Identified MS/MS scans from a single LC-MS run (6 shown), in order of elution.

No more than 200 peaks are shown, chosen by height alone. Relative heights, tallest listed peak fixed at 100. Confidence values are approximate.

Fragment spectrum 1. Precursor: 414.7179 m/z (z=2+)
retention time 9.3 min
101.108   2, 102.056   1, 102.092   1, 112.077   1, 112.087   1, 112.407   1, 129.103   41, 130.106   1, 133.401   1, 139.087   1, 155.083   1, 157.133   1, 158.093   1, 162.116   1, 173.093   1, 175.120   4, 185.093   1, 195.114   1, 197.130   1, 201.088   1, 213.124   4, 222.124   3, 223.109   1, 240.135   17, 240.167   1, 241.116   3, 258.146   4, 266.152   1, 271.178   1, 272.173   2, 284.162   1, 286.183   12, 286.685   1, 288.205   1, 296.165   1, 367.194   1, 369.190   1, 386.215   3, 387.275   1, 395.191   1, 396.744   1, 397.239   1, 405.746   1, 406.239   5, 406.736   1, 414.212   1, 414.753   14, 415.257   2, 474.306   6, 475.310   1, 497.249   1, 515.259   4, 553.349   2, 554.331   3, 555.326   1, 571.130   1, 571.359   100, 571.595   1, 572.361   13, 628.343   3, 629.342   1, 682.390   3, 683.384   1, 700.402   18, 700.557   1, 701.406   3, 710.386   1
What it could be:
#1 EALENPR - highly likely
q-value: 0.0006
From protein: DNA topoisomerase 1 (topA, Q725N5)
Residues the ladder does not order: E1-A2
Fragment annotation: a1 (102.056) | imm. R-NH3 (112.087) | y1-NH3 (158.093) | a2 (173.093) | y1 (175.120) | b2 (201.088) | y2 (272.173) | b3-H2O (296.165) | y3-NH3 (369.190) | y3 (386.215) | y4-H2O (497.249) | y4 (515.259) | y5 (628.343) | y5 13C (629.342)
Probably mixed in: KEPSVLR (2+), giving b2 (258.146) | y2 (288.205) | y3 (387.275) | y4 (474.306) | y5 (571.359) | y6 (700.402)

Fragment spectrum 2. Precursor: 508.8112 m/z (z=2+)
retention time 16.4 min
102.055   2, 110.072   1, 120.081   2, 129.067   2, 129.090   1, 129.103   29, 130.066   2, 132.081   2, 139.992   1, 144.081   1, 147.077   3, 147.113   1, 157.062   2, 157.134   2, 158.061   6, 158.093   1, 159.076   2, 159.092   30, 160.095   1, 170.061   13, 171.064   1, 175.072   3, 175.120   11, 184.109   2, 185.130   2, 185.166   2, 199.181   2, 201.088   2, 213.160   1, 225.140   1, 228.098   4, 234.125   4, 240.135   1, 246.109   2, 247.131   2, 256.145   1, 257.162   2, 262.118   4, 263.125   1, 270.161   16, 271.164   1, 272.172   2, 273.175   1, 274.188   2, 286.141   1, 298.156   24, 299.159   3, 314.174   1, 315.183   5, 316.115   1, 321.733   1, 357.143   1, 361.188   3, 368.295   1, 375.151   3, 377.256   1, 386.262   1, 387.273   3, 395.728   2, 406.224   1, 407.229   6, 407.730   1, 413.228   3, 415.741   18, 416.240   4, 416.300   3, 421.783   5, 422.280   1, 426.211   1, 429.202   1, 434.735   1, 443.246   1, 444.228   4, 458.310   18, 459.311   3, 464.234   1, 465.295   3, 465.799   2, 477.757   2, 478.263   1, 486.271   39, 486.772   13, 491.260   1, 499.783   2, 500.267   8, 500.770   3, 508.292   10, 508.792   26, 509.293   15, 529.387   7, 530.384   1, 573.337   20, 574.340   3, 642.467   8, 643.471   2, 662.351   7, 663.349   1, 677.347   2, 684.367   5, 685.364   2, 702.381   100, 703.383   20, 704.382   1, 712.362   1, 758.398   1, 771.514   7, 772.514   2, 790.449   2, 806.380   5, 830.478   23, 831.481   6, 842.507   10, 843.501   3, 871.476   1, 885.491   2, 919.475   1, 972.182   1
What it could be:
#1 SSAELLLKR - highly likely
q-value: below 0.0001
From protein: histidine kinase (DVU_3221, Q725H5)
Residues the ladder does not order: L7-K8
Fragment annotation: imm. E (102.055) | a2 (147.077) | b2-H2O (157.062) | y1-NH3 (158.093) | b2 (175.072) | y1 (175.120) | b3-H2O (228.098) | b3 (246.109) | y5++ (321.733) | b4-H2O (357.143) | b4 (375.151) | y6-H2O++ (377.256) | y6++ (386.262) | y3 (416.300) | y7++ (421.783) | y8++ (465.295) | y8++ 13C (465.799) | y4 (529.387) | y5 (642.467) | y5 13C (643.471) | y6 (771.514) | y6 13C (772.514) | b8 (842.507)
Probably mixed in: WKEDALVR (2+), giving y2 (274.188) | b2 (315.183) | y3 (387.273) | b3 (444.228) | y4 (458.310) | y5 (573.337) | y6 (702.381) | y7 (830.478)

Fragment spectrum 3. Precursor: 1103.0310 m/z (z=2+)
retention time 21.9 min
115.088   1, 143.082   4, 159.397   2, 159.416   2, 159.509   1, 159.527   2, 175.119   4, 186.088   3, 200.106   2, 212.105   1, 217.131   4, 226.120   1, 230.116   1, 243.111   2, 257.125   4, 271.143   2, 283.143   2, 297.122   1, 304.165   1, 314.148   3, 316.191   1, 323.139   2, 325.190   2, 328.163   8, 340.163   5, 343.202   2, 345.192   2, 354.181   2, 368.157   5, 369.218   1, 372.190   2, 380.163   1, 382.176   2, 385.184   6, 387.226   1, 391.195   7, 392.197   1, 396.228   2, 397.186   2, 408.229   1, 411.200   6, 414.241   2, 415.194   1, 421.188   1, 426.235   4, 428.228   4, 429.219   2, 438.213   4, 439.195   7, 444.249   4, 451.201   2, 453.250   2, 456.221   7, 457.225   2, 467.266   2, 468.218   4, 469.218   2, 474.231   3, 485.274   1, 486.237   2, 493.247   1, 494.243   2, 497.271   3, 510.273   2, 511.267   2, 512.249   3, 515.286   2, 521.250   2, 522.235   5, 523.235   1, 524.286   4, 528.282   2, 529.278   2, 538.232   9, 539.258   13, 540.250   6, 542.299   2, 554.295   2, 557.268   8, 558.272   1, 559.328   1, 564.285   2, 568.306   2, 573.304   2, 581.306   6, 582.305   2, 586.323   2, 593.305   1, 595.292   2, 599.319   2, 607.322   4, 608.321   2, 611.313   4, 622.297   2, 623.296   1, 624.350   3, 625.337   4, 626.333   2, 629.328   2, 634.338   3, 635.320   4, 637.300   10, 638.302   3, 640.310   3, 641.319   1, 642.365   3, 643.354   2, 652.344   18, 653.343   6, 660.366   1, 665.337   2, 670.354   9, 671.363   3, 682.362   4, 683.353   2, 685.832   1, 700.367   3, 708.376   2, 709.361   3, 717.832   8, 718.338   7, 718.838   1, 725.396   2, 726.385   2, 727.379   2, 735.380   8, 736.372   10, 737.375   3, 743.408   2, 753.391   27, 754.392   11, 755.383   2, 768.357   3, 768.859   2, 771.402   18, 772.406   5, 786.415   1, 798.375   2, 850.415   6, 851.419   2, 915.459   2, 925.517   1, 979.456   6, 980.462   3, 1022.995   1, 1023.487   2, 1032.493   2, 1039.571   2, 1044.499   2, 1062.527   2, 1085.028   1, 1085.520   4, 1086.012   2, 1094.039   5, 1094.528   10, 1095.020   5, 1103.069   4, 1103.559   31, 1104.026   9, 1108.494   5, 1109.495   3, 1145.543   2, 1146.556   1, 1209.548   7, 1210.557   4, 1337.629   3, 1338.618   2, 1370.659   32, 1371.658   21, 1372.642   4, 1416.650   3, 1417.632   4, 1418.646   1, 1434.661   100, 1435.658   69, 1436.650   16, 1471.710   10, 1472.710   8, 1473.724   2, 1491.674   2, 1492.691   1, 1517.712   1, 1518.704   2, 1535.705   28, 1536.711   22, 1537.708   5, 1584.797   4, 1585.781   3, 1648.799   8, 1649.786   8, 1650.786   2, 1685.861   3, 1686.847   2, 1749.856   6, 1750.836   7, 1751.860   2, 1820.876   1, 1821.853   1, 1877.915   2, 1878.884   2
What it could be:
#1 AAGQGATLTPQTEENVVM(ox)SER - almost certain
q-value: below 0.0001
From protein: Uncharacterized protein (DVU_2105, Q72A92)
Residues the ladder does not order: P10-Q11
Fragment annotation: a2 (115.088) | b2 (143.082) | y1 (175.119) | int. GQ (186.088) | b3 (200.106) | int. QT-H2O (212.105) | int. PQ (226.120) | int. QT (230.116) | int. GQG (243.111) | int. AGQ (257.125) | y2 (304.165) | int. AGQG (314.148) | b4 (328.163) | int. GATL (343.202) | b5-NH3 (368.157) | b5 (385.184) | int. ATLT (387.226) | y3 (391.195) | y3 13C (392.197) | a6 (428.228) | b6-H2O (438.213) | b6-NH3 (439.195) | b6 (456.221) | b6 13C (457.225) | y4-CH4SO (474.231) | a7 (529.278) | y4 (538.232) | b7-H2O (539.258) | b7-NH3 (540.250) | b7 (557.268) | b7 13C (558.272) | y5-CH4SO (573.304) | y5 (637.300) | y5 13C (638.302) | b8-H2O (652.344) | b8-H2O 13C (653.343) | b8 (670.354) | b8 13C (671.363) | y12-CH4SO++ (685.832) | y12++ (717.832) | y12++ 13C (718.338) | y12++ 13C2 (718.838) | y6 (736.372) | y6 13C (737.375) | a9 (743.408) | b9-H2O (753.391) | b9-H2O 13C (754.392) | y13++ (768.357) | y13++ 13C (768.859) | b9 (771.402) | b9 13C (772.406) | y7-CH4SO (786.415) | y7 (850.415) | y7 13C (851.419) | y8-CH4SO (915.459) | y8 (979.456) | y8 13C (980.462) | y19-H2O++ (1022.995) | y9-CH4SO (1044.499) | precursor-NH3++ (1094.528) | precursor-NH3++ 13C (1095.020) | y9 (1108.494) | y9 13C (1109.495) | y10-CH4SO (1145.543) | y10-CH4SO 13C (1146.556) | y10 (1209.548) | y10 13C (1210.557) | b14-H2O (1337.629) | y12-CH4SO (1370.659) | y12-CH4SO 13C (1371.658) | y12-H2O (1416.650) | y12-NH3 (1417.632) | y12-NH3 13C (1418.646) | y12 (1434.661) | y12 13C (1435.658) | y12 13C2 (1436.650) | y13-CH4SO (1471.710) | y13-CH4SO 13C (1472.710) | y13-CH4SO 13C2 (1473.724) | y13-H2O (1517.712) | y13-H2O 13C (1518.704) | y13 (1535.705) | y13 13C (1536.711) | y13 13C2 (1537.708) | y14-CH4SO (1584.797) | y14 (1648.799) | y15 (1749.856) | y16 (1820.876) | y17 (1877.915)

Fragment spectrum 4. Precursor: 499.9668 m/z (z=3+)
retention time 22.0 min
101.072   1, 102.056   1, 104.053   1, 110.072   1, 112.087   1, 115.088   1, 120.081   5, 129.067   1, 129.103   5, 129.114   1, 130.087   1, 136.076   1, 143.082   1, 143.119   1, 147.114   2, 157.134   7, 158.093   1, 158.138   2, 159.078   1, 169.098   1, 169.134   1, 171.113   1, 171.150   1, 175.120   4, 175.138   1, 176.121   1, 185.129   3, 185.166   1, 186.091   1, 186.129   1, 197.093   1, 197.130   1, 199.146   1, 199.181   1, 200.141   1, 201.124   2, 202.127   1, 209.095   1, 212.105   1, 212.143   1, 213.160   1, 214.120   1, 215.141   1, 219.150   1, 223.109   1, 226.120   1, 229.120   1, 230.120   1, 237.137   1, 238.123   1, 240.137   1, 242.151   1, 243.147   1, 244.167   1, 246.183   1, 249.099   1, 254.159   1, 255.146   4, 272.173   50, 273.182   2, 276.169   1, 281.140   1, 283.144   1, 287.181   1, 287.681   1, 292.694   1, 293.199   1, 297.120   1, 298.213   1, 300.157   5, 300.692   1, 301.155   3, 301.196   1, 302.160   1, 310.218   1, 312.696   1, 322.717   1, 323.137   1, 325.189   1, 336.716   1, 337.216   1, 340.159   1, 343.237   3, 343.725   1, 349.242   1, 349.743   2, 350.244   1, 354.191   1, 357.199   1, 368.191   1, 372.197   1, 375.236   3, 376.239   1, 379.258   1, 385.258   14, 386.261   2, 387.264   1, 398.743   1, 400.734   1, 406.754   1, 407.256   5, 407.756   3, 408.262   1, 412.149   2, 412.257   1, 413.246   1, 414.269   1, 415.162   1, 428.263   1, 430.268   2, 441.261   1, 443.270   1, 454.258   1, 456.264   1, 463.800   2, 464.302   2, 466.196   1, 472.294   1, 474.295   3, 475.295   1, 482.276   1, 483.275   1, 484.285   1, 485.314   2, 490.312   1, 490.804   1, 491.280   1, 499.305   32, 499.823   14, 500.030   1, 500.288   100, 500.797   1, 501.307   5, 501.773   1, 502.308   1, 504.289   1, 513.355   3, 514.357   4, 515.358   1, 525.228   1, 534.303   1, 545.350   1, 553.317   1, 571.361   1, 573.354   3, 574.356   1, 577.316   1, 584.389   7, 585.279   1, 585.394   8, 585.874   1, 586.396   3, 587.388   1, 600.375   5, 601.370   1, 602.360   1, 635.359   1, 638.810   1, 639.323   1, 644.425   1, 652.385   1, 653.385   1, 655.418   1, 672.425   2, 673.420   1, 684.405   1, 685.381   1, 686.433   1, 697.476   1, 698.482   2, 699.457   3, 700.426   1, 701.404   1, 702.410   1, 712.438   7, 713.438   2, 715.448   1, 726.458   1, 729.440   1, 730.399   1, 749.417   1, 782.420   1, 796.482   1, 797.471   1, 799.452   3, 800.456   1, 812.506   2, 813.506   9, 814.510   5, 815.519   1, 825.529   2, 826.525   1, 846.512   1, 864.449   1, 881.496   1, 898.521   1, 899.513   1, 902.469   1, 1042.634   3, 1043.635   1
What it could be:
#1 VNNKPVFVVASPVK - highly likely
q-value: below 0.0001
From protein: Methyl-accepting chemotaxis protein (DVU_0608, Q72EH0)
Residues the ladder does not order: V1-N2, V9-A10
Fragment annotation: imm. F (120.081) | y1-H2O (129.103) | y1-NH3 (130.087) | y1 (147.114) | b2-NH3 (197.093) | b2 (214.120) | y5-H2O++ (242.151) | y2 (246.183) | y6++ (300.692) | y3 (343.237) | y4-H2O (412.257) | y4-NH3 (413.246) | a4 (428.263) | y4 (430.268) | b4 (456.264) | y5-NH3 (484.285) | b5 (553.317) | y11++ (585.874) | y6 (600.375) | b6-NH3 (635.359) | b6 (652.385) | b6 13C (653.385) | b7-NH3 (782.420) | b7 (799.452) | b7 13C (800.456) | y8 (846.512) | b8-NH3 (881.496) | b8 (898.521) | y10 (1042.634) | y10 13C (1043.635)
Probably mixed in: ALDIAKLPR (2+), giving y1 (175.120) | b2 (185.129) | y2 (272.173) | b3 (300.157) | y3 (385.258) | y4 (513.355) | y5 (584.389) | y6 (697.476) | y7 (812.506)

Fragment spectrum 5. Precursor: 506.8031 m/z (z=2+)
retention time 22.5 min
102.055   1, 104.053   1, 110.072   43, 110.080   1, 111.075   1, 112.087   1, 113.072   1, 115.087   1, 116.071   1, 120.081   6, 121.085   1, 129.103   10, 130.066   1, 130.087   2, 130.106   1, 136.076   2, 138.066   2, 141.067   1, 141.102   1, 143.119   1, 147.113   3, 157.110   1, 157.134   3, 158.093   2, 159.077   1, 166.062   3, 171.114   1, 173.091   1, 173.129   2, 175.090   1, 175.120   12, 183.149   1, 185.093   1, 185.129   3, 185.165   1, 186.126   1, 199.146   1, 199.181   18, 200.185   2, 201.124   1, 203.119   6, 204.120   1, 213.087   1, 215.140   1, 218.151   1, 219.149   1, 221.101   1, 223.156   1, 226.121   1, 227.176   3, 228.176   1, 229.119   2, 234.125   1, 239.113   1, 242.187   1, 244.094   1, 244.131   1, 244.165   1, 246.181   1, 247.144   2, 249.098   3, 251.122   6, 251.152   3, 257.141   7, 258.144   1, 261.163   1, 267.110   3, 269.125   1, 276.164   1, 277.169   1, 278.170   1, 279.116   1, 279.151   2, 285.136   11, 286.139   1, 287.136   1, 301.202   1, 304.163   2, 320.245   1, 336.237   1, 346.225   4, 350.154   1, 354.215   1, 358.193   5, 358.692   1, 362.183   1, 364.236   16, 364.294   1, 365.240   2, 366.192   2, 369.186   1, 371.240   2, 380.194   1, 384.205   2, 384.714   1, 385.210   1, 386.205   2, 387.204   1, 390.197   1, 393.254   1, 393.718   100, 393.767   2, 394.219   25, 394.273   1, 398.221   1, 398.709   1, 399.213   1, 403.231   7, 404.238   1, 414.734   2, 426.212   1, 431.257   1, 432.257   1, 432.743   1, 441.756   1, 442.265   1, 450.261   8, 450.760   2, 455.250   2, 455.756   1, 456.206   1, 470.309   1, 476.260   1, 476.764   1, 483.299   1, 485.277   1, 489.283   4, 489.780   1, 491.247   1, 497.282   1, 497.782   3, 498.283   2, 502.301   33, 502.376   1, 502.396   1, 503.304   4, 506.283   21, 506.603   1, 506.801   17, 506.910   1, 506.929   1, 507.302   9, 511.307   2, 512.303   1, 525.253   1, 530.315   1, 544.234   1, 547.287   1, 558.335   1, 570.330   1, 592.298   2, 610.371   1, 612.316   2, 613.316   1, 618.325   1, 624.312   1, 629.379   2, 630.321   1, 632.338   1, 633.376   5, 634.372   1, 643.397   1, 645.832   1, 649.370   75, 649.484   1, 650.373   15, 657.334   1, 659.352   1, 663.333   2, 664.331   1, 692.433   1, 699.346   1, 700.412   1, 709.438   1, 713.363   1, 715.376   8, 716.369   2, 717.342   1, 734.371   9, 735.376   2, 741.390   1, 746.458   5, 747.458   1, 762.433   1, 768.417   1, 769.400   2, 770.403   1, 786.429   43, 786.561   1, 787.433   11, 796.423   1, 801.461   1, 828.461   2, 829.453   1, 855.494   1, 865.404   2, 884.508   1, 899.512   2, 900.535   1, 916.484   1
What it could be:
#1 LIHFVVER - almost certain
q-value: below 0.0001
From protein: Selenocysteine-specific elongation factor (selB, Q72ER9)
Residues the ladder does not order: none
Fragment annotation: imm. E (102.055) | imm. H (110.072) | imm. H 13C (111.075) | imm. R-NH3 (112.087) | imm. F (120.081) | imm. F 13C (121.085) | y1-H2O (157.110) | y1-NH3 (158.093) | y1 (175.120) | int. VV (199.146) | a2 (199.181) | a2 13C (200.185) | int. VE-CO (201.124) | int. FV-CO (219.149) | int. IH-CO (223.156) | b2 (227.176) | int. VE (229.119) | int. FV (247.144) | int. IH (251.152) | int. HF-CO (257.141) | int. HF-CO 13C (258.144) | int. HF (285.136) | int. HF 13C (286.139) | y2-NH3 (287.136) | y2 (304.163) | a3 (336.237) | b3-H2O (346.225) | b3 (364.236) | b3 13C (365.240) | int. HFV (384.205) | y6-H2O++ (384.714) | int. HFV 13C (385.210) | y3-NH3 (386.205) | y6++ (393.718) | y6++ 13C (394.219) | int. IHF (398.221) | y3 (403.231) | y3 13C (404.238) | y7++ (450.261) | y7++ 13C (450.760) | y4-NH3 (485.277) | y4 (502.301) | y4 13C (503.304) | precursor++ (506.801) | precursor++ 13C (507.302) | b4 (511.307) | b5 (610.371) | y5-NH3 (632.338) | y5 (649.370) | y5 13C (650.373) | b6 (709.438) | y6-H2O (768.417) | y6-NH3 (769.400) | y6-NH3 13C (770.403) | y6 (786.429) | y6 13C (787.433) | y7 (899.512)

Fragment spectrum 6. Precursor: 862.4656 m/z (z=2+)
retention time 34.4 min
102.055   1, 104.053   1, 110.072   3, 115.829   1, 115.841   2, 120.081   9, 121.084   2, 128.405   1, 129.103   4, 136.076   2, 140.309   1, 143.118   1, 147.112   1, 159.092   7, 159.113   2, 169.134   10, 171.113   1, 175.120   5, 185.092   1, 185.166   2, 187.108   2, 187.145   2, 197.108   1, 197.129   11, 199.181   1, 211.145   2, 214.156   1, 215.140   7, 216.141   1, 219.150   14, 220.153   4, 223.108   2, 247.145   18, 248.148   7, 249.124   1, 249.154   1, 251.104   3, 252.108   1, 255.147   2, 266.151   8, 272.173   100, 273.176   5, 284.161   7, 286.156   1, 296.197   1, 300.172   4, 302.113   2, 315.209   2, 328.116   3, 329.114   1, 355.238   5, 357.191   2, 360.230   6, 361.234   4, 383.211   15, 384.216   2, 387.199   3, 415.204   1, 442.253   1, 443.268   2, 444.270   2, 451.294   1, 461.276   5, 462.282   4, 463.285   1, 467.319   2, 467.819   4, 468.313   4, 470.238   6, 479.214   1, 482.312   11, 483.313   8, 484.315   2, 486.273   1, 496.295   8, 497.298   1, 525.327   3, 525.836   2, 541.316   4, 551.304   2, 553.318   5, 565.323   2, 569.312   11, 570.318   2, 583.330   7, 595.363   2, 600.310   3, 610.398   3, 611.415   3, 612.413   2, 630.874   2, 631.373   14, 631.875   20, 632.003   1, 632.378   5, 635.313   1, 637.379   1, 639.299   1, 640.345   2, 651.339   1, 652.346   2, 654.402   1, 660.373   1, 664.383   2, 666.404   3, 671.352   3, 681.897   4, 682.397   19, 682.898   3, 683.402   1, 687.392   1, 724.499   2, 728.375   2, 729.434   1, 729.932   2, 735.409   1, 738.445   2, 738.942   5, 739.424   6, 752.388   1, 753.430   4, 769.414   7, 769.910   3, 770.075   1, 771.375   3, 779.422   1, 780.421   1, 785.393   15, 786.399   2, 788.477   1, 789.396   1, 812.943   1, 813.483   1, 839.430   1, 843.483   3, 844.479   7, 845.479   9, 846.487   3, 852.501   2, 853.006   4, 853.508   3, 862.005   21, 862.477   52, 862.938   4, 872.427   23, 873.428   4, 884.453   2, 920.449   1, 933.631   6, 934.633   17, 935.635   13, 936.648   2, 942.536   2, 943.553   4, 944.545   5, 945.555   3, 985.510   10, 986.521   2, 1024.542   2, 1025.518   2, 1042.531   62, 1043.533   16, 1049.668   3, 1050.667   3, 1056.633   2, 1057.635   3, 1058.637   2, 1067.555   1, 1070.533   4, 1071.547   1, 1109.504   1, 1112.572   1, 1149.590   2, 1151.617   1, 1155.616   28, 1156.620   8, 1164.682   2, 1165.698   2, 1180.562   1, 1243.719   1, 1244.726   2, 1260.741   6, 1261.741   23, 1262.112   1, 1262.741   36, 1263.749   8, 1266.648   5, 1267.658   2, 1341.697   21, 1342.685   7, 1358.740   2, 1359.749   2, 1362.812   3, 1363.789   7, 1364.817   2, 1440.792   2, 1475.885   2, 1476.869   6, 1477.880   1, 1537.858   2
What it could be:
#1 VSPVWLGLSGQNVDPR - almost certain
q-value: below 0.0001
From protein: Peptidase/PDZ domain protein (DVU_3278, Q725Z5)
Residues the ladder does not order: V1-S2
Fragment annotation: int. LG-CO (143.118) | imm. W (159.092) | a2 (159.113) | int. PV-CO (169.134) | int. LG (171.113) | y1 (175.120) | int. SP (185.092) | b2 (187.108) | int. PV (197.129) | y2-NH3 (255.147) | b3-H2O (266.151) | y2 (272.173) | y2 13C (273.176) | b3 (284.161) | int. VW (286.156) | int. WL (300.172) | int. WLG (357.191) | int. PVW (383.211) | int. PVW 13C (384.216) | y3 (387.199) | y4 (486.273) | int. PVWL (496.295) | int. PVWL 13C (497.298) | a5 (541.316) | b5-H2O (551.304) | int. PVWLG (553.318) | b5 (569.312) | b5 13C (570.318) | y5 (600.310) | a6 (654.402) | b6-H2O (664.383) | int. PVWLGL (666.404) | y12++ (671.352) | b6 (682.397) | b6 13C (683.402) | y6 (728.375) | b7 (739.424) | y14++ (769.414) | y14++ 13C (769.910) | y7 (785.393) | y7 13C (786.399) | b8 (852.501) | y8 (872.427) | y8 13C (873.428) | y9 (985.510) | y9 13C (986.521) | y10 (1042.531) | y10 13C (1043.533) | y11 (1155.616) | y11 13C (1156.620) | y12 (1341.697)
Probably mixed in: FVLTPDDPLLKPIRP (2+), giving b2 (247.145) | b3 (360.230) | b4 (461.276) | y4 (482.312) | y8 (933.631) | y11 (1260.741)

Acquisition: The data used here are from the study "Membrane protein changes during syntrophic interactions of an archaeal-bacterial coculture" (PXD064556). Species listed for the study: Nitratidesulfovibrio vulgaris str. Hildenborough and Methanococcus maripaludis S2. Sample details: material: whole cells; medium: CCMA medium, anaerobic, 37 °C; time: stationary phase. The proteins underwent trypsin digestion. How were the spectra acquired? On Orbitrap Exploris 480, using HCD.